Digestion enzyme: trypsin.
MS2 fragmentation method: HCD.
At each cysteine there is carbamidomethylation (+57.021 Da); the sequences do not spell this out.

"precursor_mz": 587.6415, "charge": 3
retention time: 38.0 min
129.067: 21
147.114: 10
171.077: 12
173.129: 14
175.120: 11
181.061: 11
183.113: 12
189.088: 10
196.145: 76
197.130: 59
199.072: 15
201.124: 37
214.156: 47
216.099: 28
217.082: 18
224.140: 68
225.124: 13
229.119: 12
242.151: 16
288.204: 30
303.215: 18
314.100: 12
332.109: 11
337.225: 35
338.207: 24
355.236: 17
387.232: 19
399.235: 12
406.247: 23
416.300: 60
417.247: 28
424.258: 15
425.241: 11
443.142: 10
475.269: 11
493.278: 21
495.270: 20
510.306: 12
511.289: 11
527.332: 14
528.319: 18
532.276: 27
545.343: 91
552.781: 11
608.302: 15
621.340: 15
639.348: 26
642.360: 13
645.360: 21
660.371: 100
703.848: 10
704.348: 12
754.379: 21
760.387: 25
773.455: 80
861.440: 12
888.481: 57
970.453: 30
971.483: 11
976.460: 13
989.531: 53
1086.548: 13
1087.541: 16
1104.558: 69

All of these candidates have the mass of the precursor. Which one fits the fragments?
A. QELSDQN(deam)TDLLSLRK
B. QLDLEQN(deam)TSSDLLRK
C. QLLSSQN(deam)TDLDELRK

(C)
Matched b and y ions: 3 for A, 5 for B and 16 for C.

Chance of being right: 0.99
Labelled peaks:
* 147.11 = y1
* 173.13 = LS-CO internal
* 183.11 = LS-H2O internal
* 189.09 = N(deam)T-CO internal
* 199.07 = N(deam)T-H2O internal
* 201.12 = LS internal
* 214.16 = a2
* 216.10 = SQ internal
* 217.08 = N(deam)T internal
* 224.14 = b2-H2O
* 225.12 = b2-NH3
* 229.12 = DL internal
* 242.15 = b2
* 303.22 = y2
* 314.10 = N(deam)TD-H2O internal
* 332.11 = N(deam)TD internal
* 337.23 = b3-H2O
* 338.21 = b3-NH3
* 355.24 = b3
* 387.23 = y6^2
* 399.24 = ELR internal
* 416.30 = y3
* 424.26 = b4-H2O
* 425.24 = b4-NH3
* 495.27 = y8^2
* 511.29 = b5-H2O
* 527.33 = y4-H2O
* 528.32 = y4-NH3
* 545.34 = y4
* 552.78 = y9^2
* 608.30 = y10-NH3^2
* 639.35 = b6-H2O
* 642.36 = y5-H2O
* 660.37 = y5
* 703.85 = y12^2
* 704.35 = y12^2 13C
* 754.38 = b7-H2O
* 760.39 = y13^2
* 773.46 = y6
* 888.48 = y7
* 970.45 = b9-H2O
* 989.53 = y8
* 1086.55 = y9-H2O
* 1087.54 = y9-NH3
* 1104.56 = y9